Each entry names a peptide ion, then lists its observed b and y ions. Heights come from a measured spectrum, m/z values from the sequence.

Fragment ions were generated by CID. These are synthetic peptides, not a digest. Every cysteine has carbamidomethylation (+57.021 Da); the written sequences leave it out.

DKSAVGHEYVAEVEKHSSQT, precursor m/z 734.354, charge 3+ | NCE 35
1) 244.129, 0.04 b2
2) 248.124, 0.02 y2
3) 251.137, 0.01 b5 2+
4) 280.127, 0.01 y5 2+
5) 331.161, 0.04 b3
6) 335.156, 0.02 y3
7) 344.175, 0.02 y6 2+
8) 348.177, 0.02 b7 2+
9) 402.198, 0.03 b4
10) 408.696, 0.01 y7 2+
11) 412.698, 0.03 b8 2+
12) 422.188, 0.02 y4
13) 458.230, 0.04 y8 2+
14) 494.230, 0.06 b9 2+
15) 501.267, 0.07 b5
16) 522.751, 0.03 y9 2+
17) 543.764, 0.14 b10 2+
18) 558.270, 0.07 y10 2+
19) 558.288, 0.07 b6
20) 559.247, 0.10 y5
21) 579.283, 0.10 b11 2+
22) 607.804, 0.06 y11 2+
23) 643.804, 0.16 b12 2+
24) 687.342, 0.16 y6
25) 689.336, 0.50 y12 2+
26) 753.857, 0.04 y13 2+
27) 757.860, 0.09 b14 2+
28) 816.385, 0.16 y7
29) 822.387, 0.13 y14 2+
30) 824.390, 0.04 b8
31) 850.897, 0.55 y15 2+
32) 890.437, 0.02 b16 2+
33) 900.432, 0.24 y16 2+
34) 915.453, 0.11 y8
35) 933.953, 0.13 b17 2+
36) 935.950, 0.28 y17 2+
37) 977.469, 0.15 b18 2+
38) 979.466, 1.00 y18 2+
39) 987.453, 0.03 b9
40) 1041.498, 0.08 b19 2+
41) 1043.514, 0.03 y19 2+
42) 1044.496, 0.07 y9
43) 1086.521, 0.05 b10
44) 1115.533, 0.09 y10
45) 1157.559, 0.04 b11
46) 1214.601, 0.02 y11
47) 1286.601, 0.04 b12
48) 1377.664, 0.01 y12
49) 1385.670, 0.01 b13
50) 1506.707, 0.01 y13
51) 1642.807, 0.01 b15

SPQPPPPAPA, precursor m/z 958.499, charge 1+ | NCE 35
1) 355.198, 0.01 y4
2) 410.203, 0.01 b4
3) 452.250, 0.23 y5
4) 507.256, 0.01 b5
5) 549.303, 0.34 y6
6) 604.309, 0.01 b6
7) 646.356, 1.00 y7
8) 701.362, 0.01 b7
9) 772.399, 0.17 b8
10) 774.414, 0.09 y8
11) 869.452, 0.04 b9
12) 871.467, 0.01 y9

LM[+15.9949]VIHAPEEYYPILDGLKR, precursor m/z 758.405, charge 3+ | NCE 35
1) 237.163, 0.01 y4 2+
2) 261.127, 0.02 b2
3) 303.214, 0.01 y2
4) 341.191, 0.03 b6 2+
5) 351.219, 0.02 y6 2+
6) 360.195, 0.05 b3
7) 416.298, 0.04 y3
8) 454.239, 0.03 b8 2+
9) 456.287, 0.25 y8 2+
10) 473.279, 0.15 b4
11) 473.319, 0.15 y4
12) 518.760, 0.04 b9 2+
13) 537.819, 0.12 y9 2+
14) 588.346, 0.13 y5
15) 600.292, 0.22 b10 2+
16) 610.338, 0.09 b5
17) 619.351, 0.07 y10 2+
18) 681.375, 0.14 b6
19) 701.430, 0.40 y6
20) 730.350, 0.86 b12 2+
21) 778.428, 0.04 b7
22) 786.892, 0.57 b13 2+
23) 796.920, 0.15 y13 2+
24) 814.515, 0.11 y7
25) 832.438, 0.13 y14 2+
26) 843.434, 0.06 b14 2+
27) 900.948, 0.28 b15 2+
28) 900.968, 0.28 y15 2+
29) 907.471, 0.10 b8
30) 911.567, 0.81 y8
31) 957.510, 0.12 y16 2+
32) 986.000, 1.00 b17 2+
33) 1007.044, 0.20 y17 2+
34) 1036.513, 0.10 b9
35) 1050.048, 0.02 b18 2+
36) 1074.631, 0.10 y9
37) 1080.562, 0.03 y18 2+
38) 1199.577, 0.19 b10
39) 1237.694, 0.04 y10
40) 1362.640, 0.15 b11
41) 1366.737, 0.01 y11
42) 1459.693, 0.01 b12
43) 1495.779, 0.01 y12
44) 1572.777, 0.01 b13
45) 1592.832, 0.03 y13
46) 1663.869, 0.01 y14

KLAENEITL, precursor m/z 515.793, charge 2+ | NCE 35
1) 233.150, 0.55 y2
2) 242.186, 0.02 b2
3) 278.658, 0.01 b5 2+
4) 313.223, 0.02 b3
5) 343.179, 0.03 b6 2+
6) 346.234, 0.04 y3
7) 399.721, 0.03 b7 2+
8) 442.266, 0.07 b4
9) 450.245, 0.59 b8 2+
10) 475.276, 0.04 y4
11) 556.309, 0.03 b5
12) 589.319, 0.04 y5
13) 685.352, 0.10 b6
14) 718.362, 0.02 y6
15) 789.399, 0.03 y7
16) 798.436, 1.00 b7
17) 899.483, 0.53 b8
18) 902.483, 0.01 y8

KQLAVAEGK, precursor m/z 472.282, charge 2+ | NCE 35
1) 147.113, 0.06 y1
2) 204.134, 0.29 y2
3) 221.145, 0.02 b4 2+
4) 252.145, 0.02 y5 2+
5) 257.161, 0.03 b2
6) 287.663, 0.02 y6 2+
7) 306.197, 0.01 b6 2+
8) 333.177, 0.04 y3
9) 344.205, 0.02 y7 2+
10) 370.245, 0.12 b3
11) 399.229, 0.17 b8 2+
12) 404.214, 0.25 y4
13) 408.235, 0.17 y8 2+
14) 503.282, 0.12 y5
15) 540.350, 0.15 b5
16) 574.320, 0.21 y6
17) 611.388, 0.09 b6
18) 687.404, 0.50 y7
19) 740.430, 0.47 b7
20) 797.452, 0.15 b8
21) 815.462, 1.00 y8

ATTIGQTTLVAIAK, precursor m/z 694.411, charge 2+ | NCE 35
1) 218.150, 0.09 y2
2) 274.140, 0.02 b3
3) 331.234, 0.10 y3
4) 358.239, 0.01 y7 2+
5) 387.224, 0.08 b4
6) 402.271, 0.22 y4
7) 444.245, 0.05 b5
8) 472.792, 0.01 y9 2+
9) 501.303, 0.12 y10 2+
10) 501.340, 0.12 y5
11) 557.845, 0.07 y11 2+
12) 572.304, 0.07 b6
13) 608.369, 0.41 y12 2+
14) 614.424, 0.09 y6
15) 673.352, 0.07 b7
16) 715.471, 0.18 y7
17) 774.399, 0.02 b8
18) 816.519, 0.31 y8
19) 887.483, 0.03 b9
20) 944.578, 0.28 y9
21) 986.552, 0.07 b10
22) 1001.599, 1.00 y10
23) 1057.589, 0.29 b11
24) 1114.683, 0.13 y11
25) 1170.673, 0.13 b12
26) 1215.731, 0.03 y12
27) 1241.710, 0.05 b13

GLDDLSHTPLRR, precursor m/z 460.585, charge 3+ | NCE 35
1) 166.114, 0.01 y2 2+
2) 171.113, 0.08 b2
3) 175.119, 0.02 y1
4) 222.656, 0.01 y3 2+
5) 271.182, 0.01 y4 2+
6) 286.140, 0.04 b3
7) 321.706, 0.03 y5 2+
8) 331.220, 0.01 y2
9) 369.674, 0.01 b7 2+
10) 390.235, 0.05 y6 2+
11) 401.167, 0.03 b4
12) 420.198, 0.01 b8 2+
13) 433.751, 0.20 y7 2+
14) 444.304, 0.01 y3
15) 490.293, 0.14 y8 2+
16) 514.251, 0.01 b5
17) 541.357, 0.01 y4
18) 547.807, 0.30 y9 2+
19) 601.283, 0.01 b6
20) 605.320, 1.00 y10 2+
21) 642.405, 0.01 y5
22) 738.342, 0.01 b7
23) 839.389, 0.01 b8